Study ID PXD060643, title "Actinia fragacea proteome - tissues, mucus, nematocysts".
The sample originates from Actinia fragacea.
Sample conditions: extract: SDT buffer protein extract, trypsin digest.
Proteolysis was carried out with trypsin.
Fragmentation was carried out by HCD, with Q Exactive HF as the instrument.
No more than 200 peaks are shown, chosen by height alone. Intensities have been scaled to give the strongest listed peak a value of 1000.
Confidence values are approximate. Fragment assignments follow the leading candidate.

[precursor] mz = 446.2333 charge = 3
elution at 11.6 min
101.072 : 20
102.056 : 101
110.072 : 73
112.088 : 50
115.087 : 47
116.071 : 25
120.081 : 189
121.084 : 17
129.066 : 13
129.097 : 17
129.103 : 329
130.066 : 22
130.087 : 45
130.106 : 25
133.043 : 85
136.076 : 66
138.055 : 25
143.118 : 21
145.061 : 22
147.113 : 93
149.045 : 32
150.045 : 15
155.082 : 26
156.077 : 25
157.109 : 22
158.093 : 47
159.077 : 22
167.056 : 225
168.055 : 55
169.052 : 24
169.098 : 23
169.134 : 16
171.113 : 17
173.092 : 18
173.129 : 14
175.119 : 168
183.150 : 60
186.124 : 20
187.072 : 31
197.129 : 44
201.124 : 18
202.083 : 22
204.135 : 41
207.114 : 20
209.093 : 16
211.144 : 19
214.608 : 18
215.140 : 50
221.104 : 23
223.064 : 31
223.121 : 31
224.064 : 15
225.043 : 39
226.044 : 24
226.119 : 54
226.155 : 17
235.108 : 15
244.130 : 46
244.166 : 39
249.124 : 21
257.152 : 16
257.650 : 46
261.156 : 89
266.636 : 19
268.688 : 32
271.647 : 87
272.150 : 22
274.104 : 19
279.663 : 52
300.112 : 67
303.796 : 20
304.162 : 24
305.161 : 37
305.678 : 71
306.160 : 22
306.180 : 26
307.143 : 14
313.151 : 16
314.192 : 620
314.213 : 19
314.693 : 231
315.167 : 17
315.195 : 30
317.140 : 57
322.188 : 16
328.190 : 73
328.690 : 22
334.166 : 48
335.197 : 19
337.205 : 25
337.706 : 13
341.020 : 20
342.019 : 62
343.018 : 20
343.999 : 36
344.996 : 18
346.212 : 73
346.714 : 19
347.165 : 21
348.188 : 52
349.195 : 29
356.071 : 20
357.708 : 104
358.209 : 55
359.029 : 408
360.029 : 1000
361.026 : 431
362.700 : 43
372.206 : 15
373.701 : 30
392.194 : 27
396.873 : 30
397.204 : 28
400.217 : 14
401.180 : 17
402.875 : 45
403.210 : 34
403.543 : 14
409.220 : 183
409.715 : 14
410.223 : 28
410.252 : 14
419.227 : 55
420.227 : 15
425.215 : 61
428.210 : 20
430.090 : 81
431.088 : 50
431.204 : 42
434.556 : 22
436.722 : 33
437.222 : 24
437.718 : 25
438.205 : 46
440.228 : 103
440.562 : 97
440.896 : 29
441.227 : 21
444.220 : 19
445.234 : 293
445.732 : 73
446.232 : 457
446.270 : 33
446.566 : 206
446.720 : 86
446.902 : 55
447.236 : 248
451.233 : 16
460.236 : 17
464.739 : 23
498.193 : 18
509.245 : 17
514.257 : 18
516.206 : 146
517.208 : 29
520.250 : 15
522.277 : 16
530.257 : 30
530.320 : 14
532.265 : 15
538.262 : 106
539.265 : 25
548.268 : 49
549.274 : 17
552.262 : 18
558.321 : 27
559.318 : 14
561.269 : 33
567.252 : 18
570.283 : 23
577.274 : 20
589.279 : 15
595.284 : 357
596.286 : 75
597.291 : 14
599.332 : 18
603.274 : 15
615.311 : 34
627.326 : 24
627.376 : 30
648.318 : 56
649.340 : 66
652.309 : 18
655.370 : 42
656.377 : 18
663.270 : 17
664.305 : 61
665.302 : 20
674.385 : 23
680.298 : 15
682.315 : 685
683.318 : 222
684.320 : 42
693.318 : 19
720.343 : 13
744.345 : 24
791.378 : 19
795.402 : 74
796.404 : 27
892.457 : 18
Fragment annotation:
- 175.119: y1
- 322.188: y2
- 409.220: y3
- 538.262: y4
- 595.284: y5
- 682.315: y6
- 795.402: y7
- 892.457: y8
- 317.140: b2
- 223.121: b3^2
- 271.647: b4^2
- 655.370: b5
- 328.190: b5^2
- 400.217: b7^2
- 464.739: b8^2
- 157.109: y1-H2O
- 158.093: y1-NH3
- 305.161: y2-NH3
- 392.194: y3-NH3
- 520.250: y4-H2O
- 577.274: y5-H2O
- 664.305: y6-H2O
- 300.112: b2-NH3
- 428.210: b3-NH3
- 214.608: b3-NH3^2
- 362.700: b6-H2O^2
- 133.043: a1
- 627.376: a5
- 440.228: precursor-H2O^3
- 446.232: precursor^3
- 274.104: internal-SGE
- 102.056: E immonium
- 112.088: R-NH3 immonium
- 120.081: F immonium
- 121.084: F immonium M+1
- 272.150: b4^2 M+1
- 328.690: b5^2 M+1
- 410.223: y3 M+1
- 440.562: precursor-H2O^3 M+1
- 440.896: precursor-H2O^3 M+2
- 441.227: precursor-H2O^3 M+3
- 446.566: precursor^3 M+1
- 446.902: precursor^3 M+2
- 539.265: y4 M+1
- 596.286: y5 M+1
- 597.291: y5 M+2
- 656.377: b5 M+1
- 665.302: y6-H2O M+1
- 683.318: y6 M+1
- 684.320: y6 M+2
- 796.404: y7 M+1
Possible peptides:
1) C(+57.02)RKPLSGESFR	0.99
Elemental formula: C56H93N19O17S | Monoisotopic mass: 1335.6718 Da | Error: +4.7 ppm | Bond coverage: 9 of 10 | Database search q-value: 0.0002